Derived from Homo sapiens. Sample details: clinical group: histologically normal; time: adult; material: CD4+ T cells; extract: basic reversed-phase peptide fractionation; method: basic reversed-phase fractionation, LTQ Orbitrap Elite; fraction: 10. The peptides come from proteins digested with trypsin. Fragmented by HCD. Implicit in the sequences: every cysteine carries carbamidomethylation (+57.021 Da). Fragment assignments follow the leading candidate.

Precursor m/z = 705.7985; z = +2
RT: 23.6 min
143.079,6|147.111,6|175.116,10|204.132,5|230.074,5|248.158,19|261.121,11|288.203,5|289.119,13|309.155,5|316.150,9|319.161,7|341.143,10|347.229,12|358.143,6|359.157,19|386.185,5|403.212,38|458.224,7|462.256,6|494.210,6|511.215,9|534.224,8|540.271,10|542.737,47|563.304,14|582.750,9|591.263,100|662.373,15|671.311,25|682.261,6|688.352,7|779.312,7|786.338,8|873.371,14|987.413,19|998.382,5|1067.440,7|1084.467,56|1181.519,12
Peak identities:
mz,ion
175.116,y1 +R
403.212,y3 +PM
540.271,y4 +H
671.311,y5 +M
786.338,y6 +D
873.371,y7 +S
987.413,y8 +N
494.210,y8++
1084.467,y9 +P
542.737,y9++
1181.519,y10 +P
591.263,y10++
230.074,b2 +[+43.0058]-GE
386.185,y3-NH3
1067.440,y9-NH3
534.224,y9-NH3++
582.750,y10-NH3++
309.155,internal-PPN
511.215,internal-PPNSD
682.261,internal-PNSDMH
Interpretation: [+43.0058]-GEPPNSDMHPMR [99%]
Modified residues: carbamylation on the N-terminus
Precursor mass error: +0.6 ppm
Backbone bonds with an ion: 9 of 11
Species: Homo sapiens
Neutral mass: 1409.582 Da
Residues whose order the peaks leave open: G1-E2, P10-M11